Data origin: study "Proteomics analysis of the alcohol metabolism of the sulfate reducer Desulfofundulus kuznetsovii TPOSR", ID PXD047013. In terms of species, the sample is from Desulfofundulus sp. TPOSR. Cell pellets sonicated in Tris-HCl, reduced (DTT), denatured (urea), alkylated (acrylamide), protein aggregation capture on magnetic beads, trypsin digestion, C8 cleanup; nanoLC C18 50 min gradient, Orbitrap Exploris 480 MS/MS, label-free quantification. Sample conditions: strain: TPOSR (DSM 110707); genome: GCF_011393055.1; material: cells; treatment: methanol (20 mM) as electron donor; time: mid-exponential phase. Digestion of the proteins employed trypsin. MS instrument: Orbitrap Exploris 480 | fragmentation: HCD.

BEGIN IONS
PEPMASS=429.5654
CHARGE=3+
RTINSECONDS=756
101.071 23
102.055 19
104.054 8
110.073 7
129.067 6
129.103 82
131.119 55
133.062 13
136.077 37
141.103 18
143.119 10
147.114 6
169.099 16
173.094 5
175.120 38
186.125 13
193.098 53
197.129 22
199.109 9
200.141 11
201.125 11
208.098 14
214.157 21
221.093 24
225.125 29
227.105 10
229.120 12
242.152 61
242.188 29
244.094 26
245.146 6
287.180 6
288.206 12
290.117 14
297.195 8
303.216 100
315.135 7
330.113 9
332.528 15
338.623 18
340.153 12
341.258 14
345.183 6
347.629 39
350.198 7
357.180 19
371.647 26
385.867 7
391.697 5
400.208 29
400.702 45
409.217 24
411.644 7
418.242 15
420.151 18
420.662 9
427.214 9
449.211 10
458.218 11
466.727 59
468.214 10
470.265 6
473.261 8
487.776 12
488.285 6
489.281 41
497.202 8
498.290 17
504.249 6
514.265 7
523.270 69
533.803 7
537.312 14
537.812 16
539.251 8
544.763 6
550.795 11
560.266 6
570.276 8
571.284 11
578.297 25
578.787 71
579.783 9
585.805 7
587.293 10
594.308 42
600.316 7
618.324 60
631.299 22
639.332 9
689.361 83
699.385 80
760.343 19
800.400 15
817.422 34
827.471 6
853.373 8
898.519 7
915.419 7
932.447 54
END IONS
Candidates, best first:
1. LQIDQAEADKR: 0.99
Explained intensity: 50%
Bond coverage: 10 of 10
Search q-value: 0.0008
Measured neutral mass: 1285.674 Da
Specificity: one end was not made by the enzyme
Labelled peaks: 303.216 = y2+; 689.361 = y6+; 578.787 = y10-NH3++; 523.270 = y9++; 242.152 = b2+; 618.324 = y5+; 466.727 = y8++; 932.447 = y8+; 400.702 = y7-NH3++; 489.281 = y4+; 175.120 = y1+; 817.422 = y7+; 400.208 = y7-H2O++; 225.125 = b2-NH3+; 244.094 = int DQ; 578.297 = y10-H2O++; 409.217 = y7++; 101.071 = imm(Q); 214.157 = a2+; 102.055 = imm(E); 357.180 = int QID; 800.400 = y7-NH3+; 418.242 = y3+; 229.120 = int ID; 458.218 = y8-NH3++; 201.125 = int ID-CO; 587.293 = y10++; 600.316 = y5-H2O+; 514.265 = y9-H2O++; 915.419 = y8-NH3+; 245.146 = y4++; 345.183 = y6++; 470.265 = b4+